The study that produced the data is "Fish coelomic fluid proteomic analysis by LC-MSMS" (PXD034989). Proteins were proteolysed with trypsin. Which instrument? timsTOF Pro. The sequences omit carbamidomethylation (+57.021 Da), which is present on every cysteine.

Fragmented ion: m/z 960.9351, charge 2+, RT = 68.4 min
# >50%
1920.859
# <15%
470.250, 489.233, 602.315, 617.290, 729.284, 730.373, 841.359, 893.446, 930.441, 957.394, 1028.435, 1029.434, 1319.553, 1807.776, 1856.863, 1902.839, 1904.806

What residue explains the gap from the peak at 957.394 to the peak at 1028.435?
The gap is 71.041, which matches alanine (A), residue mass 71.037.

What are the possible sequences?
IPYDIQYADIDYM(ox)ER
Confidence: firm
Lower-ranked matches: none found

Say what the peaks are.
729.284	y5
957.394	y7
1028.435	y8
1319.553	y10
1807.776	y14
489.233	b4
602.315	b5
730.373	b6
1920.859	precursor
617.290	PYDIQ internal
1029.434	y8 isotope

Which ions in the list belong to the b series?
b4, b5 and b6.

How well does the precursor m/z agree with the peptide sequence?
Compared with the calculated m/z (960.9378), the error amounts to -2.9 ppm.